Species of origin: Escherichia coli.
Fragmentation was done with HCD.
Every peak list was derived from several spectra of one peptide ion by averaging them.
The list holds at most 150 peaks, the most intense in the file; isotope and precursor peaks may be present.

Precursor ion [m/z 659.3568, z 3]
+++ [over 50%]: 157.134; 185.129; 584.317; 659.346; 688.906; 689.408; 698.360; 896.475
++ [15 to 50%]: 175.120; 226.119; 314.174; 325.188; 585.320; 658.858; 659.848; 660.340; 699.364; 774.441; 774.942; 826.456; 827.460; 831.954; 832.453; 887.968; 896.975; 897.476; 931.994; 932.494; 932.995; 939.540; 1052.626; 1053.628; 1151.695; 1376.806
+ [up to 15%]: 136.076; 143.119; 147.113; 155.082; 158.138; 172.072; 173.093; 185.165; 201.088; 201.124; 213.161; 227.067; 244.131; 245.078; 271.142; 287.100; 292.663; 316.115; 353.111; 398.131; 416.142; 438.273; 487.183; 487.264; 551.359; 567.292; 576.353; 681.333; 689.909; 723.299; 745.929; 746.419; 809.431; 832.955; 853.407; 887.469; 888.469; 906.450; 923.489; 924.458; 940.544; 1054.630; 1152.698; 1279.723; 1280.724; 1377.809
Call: IAEDGNPQVLIKNPPSQR
Match probability: 0.99
Modifications: none
Calculated monoisotopic mass: 1975.0487 Da
Intensity explained: 85%
Bond coverage: 14 of 17
Protein: Glutamine transport ATP-binding protein GlnQ (glnQ, P10346)
Position in protein: 214-231
Peak assignments: 175.120 is y(1) | 487.264 is y(4) | 584.317 is y(5) | 292.663 is y(5)²⁺ | 698.360 is y(6) | 826.456 is y(7) | 939.540 is y(8) | 1052.626 is y(9) | 1151.695 is y(10) | 576.353 is y(10)²⁺ | 1376.806 is y(12) | 688.906 is y(12)²⁺ | 745.929 is y(13)²⁺ | 774.441 is y(14)²⁺ | 831.954 is y(15)²⁺ | 896.475 is y(16)²⁺ | 931.994 is y(17)²⁺ | 185.129 is b(2) | 314.174 is b(3) | 567.292 is y(5)-NH3 | 681.333 is y(6)-NH3 | 809.431 is y(7)-NH3 | 887.469 is y(16)-H2O²⁺ | 923.489 is y(17)-NH3²⁺ | 157.134 is a(2) | 172.072 is int(GN) | 173.093 is int(AE-CO) | 185.165 is int(VL-CO) | 201.088 is int(AE) | 213.161 is int(VL) | 226.119 is int(PQ) | 227.067 is int(ED-H2O) | 245.078 is int(ED) | 287.100 is int(DGN) | 316.115 is int(AED) | 325.188 is int(PQV) | 416.142 is int(EDGN) | 438.273 is int(PQVL) | 551.359 is int(PQVLI) | 158.138 is a(2) isotope | 585.320 is y(5) isotope | 689.408 is y(12)²⁺ isotope | 689.909 is y(12)²⁺ 2nd isotope | 699.364 is y(6) isotope | 746.419 is y(13)²⁺ isotope | 774.942 is y(14)²⁺ isotope | 827.460 is y(7) isotope | 832.453 is y(15)²⁺ isotope | 832.955 is y(15)²⁺ 2nd isotope | 887.968 is y(16)-H2O²⁺ isotope | 888.469 is y(16)-H2O²⁺ 2nd isotope | 896.975 is y(16)²⁺ isotope | 897.476 is y(16)²⁺ 2nd isotope | 932.494 is y(17)²⁺ isotope | 932.995 is y(17)²⁺ 2nd isotope | 940.544 is y(8) isotope | 1053.628 is y(9) isotope | 1054.630 is y(9) 2nd isotope | 1152.698 is y(10) isotope | 1377.809 is y(12) isotope